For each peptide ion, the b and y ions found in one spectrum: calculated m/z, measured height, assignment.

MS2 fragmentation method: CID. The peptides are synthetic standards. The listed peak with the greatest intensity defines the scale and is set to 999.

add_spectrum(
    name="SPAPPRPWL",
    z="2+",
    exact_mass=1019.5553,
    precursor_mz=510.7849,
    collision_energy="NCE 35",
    mz=[185.092,256.129,286.171,303.672,318.181,334.698,352.198,353.182,383.224,415.234,418.742,445.238,450.235,467.269,571.335,606.336,668.388,703.389,765.441,836.478,889.468,933.531],
    RelativeIntensity=[164,342,1,2,8,28,5,45,999,68,461,72,3,142,14,67,439,3,923,219,25,2],
    label=["b(2)+","b(3)+","y(4)++","b(6)++","y(2)+","y(5)++","b(7)++","b(4)+","y(6)++","y(3)+","y(7)++","b(8)++","b(5)+","y(8)++","y(4)+","b(6)+","y(5)+","b(7)+","y(6)+","y(7)+","b(8)+","y(8)+"]
)

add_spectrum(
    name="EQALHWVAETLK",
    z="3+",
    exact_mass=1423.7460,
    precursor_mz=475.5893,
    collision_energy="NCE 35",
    mz=[147.113,181.126,245.647,258.108,260.197,281.166,290.148,329.146,330.700,361.245,383.188,423.740,432.722,442.230,468.240,490.287,492.269,532.762,548.811,561.324,579.289,583.285,584.330,639.828,648.359,660.393,765.368,846.472,864.436,935.473,983.531],
    RelativeIntensity=[4,1,6,14,5,46,4,6,11,25,20,394,28,8,8,52,290,5,422,536,27,10,999,47,15,44,3,35,1,1,1],
    label=["y(1)+","y(3)++","y(4)++","b(2)+","y(2)+","y(5)++","b(5)++","b(3)+","y(6)++","y(3)+","b(6)++","y(7)++","b(7)++","b(4)+","b(8)++","y(4)+","y(8)++","b(9)++","y(9)++","y(5)+","b(5)+","b(10)++","y(10)++","b(11)++","y(11)++","y(6)+","b(6)+","y(7)+","b(7)+","b(8)+","y(8)+"]
)

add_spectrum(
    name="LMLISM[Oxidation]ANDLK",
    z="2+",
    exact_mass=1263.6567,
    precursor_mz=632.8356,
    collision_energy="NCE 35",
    mz=[245.132,260.197,354.173,358.216,375.224,397.689,454.231,471.300,489.267,510.773,558.332,560.304,576.294,705.367,707.339,776.404,794.371,890.447,907.455,1005.474,1020.539,1118.558,1151.580],
    RelativeIntensity=[408,89,32,447,240,38,52,223,174,399,191,289,304,79,155,219,999,76,543,190,540,145,10],
    label=["b(2)+","y(2)+","y(6)++","b(3)+","y(3)+","y(7)++","y(8)++","b(4)+","y(4)+","y(9)++","b(5)+","y(5)+","y(10)++","b(6)+","y(6)+","b(7)+","y(7)+","b(8)+","y(8)+","b(9)+","y(9)+","b(10)+","y(10)+"]
)